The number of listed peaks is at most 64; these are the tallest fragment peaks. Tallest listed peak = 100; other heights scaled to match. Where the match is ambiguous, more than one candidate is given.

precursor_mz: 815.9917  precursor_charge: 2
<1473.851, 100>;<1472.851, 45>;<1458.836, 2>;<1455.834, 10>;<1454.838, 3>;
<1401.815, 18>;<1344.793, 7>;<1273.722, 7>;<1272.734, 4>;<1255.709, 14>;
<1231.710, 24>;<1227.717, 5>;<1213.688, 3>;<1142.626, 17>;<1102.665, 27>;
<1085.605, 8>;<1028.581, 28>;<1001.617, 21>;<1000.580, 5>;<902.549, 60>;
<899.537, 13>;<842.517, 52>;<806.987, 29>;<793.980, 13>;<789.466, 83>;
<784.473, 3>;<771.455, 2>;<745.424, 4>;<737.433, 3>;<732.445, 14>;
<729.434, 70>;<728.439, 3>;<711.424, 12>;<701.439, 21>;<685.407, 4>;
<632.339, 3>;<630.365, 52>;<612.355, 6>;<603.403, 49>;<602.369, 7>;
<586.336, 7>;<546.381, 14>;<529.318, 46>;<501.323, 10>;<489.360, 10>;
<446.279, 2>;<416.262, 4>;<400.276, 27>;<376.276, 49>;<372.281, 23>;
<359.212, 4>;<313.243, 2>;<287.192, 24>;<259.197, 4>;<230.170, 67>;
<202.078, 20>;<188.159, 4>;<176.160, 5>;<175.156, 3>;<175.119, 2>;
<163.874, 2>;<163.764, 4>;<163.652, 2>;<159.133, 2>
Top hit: (tmt)-GIETVIGEGGLK(tmt)
Reliability: 99%
Formula: C67[13C]8H129N15[15N]2O22
Error: -1.1 ppm
Explained intensity: 75%
Bond coverage: 11 of 11
Order taken from the database: none
Peaks accounted for: 230.170: cleaved tag, 259.197: a1, 287.192: b1, 372.281: a2, 376.276: y1, 400.276: b2, 489.360: y2, 529.318: b3, 546.381: y3, 602.369: a4, 603.403: y4, 612.355: b4-18, 630.365: b4, 701.439: a5, 711.424: b5-18, 729.434: b5, 732.445: y5, 771.455: y6-18, 789.466: y6, 806.987: precursor-18^2, 842.517: b6, 899.537: b7, 902.549: y7, 1001.617: y8, 1028.581: b8, 1085.605: b9, 1102.665: y9, 1142.626: b10, 1213.688: y10-18, 1227.717: a11, 1231.710: y10, 1255.709: b11, 1344.793: y11

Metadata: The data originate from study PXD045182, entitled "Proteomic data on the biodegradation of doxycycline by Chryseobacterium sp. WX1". Origin (species): Chryseobacterium sp. P567. The sample: strain: WX1; material: cells; time: 24 h; medium: doxycycline degradation medium. Protease used: trypsin. Fragmentation by HCD; spectra measured on Orbitrap Exploris 480.